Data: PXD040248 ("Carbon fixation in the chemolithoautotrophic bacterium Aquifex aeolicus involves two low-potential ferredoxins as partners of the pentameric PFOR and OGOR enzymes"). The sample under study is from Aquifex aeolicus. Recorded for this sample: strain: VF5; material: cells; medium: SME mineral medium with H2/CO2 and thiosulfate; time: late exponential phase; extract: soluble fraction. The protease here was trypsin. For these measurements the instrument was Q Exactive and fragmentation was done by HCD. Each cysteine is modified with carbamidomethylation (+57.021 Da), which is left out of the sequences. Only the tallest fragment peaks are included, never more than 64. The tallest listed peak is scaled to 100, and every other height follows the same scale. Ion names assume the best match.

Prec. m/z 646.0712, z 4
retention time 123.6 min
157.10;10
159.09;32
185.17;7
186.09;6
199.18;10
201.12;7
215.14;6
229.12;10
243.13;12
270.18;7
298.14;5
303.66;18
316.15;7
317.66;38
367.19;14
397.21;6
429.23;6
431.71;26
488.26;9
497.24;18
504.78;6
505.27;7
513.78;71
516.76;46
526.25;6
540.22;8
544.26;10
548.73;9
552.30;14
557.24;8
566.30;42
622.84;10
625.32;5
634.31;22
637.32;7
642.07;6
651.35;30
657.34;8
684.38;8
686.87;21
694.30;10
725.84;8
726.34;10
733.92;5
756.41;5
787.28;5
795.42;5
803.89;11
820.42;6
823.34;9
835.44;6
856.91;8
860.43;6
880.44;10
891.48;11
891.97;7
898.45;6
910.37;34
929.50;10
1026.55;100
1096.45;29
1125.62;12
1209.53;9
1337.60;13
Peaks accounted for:
516.76: b9++
566.30: b10++
317.66: b5++
910.37: y7
159.09: immonium W
651.35: b12++
1096.45: y8
431.71: b7++
634.31: b5
686.87: b13++
497.24: b4
367.19: b6++
1337.60: y11
243.13: EL internal
803.89: y14++
694.30: y5
229.12: VE internal
157.10: GV internal
622.84: b11++
726.34: y12++ isotope
488.26: b8++
548.73: y8++
823.34: y6
1209.53: y9
557.24: y4
725.84: y12++
540.22: y4-NH3
270.18: LGV internal
201.12: VE-CO internal
215.14: EL-CO internal
397.21: y3
860.43: y15++
Leading candidate: REPNHVELGVLGALWSEHCSYK (confidence 0.99)
PTMs: only the fixed ones
Calculated mass: 2580.2543 Da
Precursor mass error: +0.5 ppm
Explained intensity: 57%
Source protein: Phosphoribosylformylglycinamidine synthase subunit PurL (purL, O67691)
Taxon: Aquifex aeolicus
Measured neutral mass: 2580.256 Da
Residues whose order the peaks leave open: R1-N4, S20-K22